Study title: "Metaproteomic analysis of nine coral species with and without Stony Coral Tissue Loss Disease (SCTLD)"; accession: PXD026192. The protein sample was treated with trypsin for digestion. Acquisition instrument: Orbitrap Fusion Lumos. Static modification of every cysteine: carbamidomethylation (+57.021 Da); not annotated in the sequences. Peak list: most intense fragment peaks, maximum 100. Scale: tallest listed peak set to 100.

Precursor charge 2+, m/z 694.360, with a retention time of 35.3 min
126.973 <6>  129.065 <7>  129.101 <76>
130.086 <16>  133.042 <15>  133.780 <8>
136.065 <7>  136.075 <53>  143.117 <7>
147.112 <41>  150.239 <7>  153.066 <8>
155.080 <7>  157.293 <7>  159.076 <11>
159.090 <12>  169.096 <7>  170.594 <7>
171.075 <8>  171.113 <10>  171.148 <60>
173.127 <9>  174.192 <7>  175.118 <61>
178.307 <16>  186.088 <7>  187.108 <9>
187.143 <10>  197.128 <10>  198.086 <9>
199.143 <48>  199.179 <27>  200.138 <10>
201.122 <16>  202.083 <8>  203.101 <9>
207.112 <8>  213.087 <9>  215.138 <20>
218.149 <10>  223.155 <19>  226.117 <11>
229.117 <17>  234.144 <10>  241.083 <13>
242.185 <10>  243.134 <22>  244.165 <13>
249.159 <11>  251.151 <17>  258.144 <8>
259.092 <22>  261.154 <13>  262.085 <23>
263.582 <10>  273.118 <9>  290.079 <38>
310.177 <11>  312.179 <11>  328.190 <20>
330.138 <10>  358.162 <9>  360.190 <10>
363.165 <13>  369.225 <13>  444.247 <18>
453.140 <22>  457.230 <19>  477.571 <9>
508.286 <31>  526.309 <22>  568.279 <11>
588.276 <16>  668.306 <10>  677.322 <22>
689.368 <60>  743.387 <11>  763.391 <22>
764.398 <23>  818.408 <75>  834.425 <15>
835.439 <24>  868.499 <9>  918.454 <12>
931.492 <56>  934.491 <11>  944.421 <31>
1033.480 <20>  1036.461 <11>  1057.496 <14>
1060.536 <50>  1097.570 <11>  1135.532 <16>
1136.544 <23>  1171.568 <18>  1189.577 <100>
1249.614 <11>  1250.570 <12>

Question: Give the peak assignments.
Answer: {"y1": 175.118, "y2": 312.179, "y4": 526.309, "y5": 689.368, "y6": 818.408, "y7": 931.492, "y8": 1060.536, "y9": 1189.577, "b2": 199.143, "b3": 328.190, "b4": 457.230, "y9-H2O": 1171.568, "b3-H2O": 310.177, "a2": 171.148, "Y immonium": 136.075}

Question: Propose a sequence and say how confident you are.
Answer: {"VVEEIEYTIHR": "90%"}

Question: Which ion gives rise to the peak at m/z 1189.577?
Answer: The peak at m/z 1189.577 belongs to y9, i.e. the last 9 residues (EEIEYTIHR), charge 1+.

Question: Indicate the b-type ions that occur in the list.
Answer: b2, b3 and b4.

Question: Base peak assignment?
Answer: The ion at m/z 1189.577 is y9, corresponding to the last 9 residues (EEIEYTIHR), charge 1+.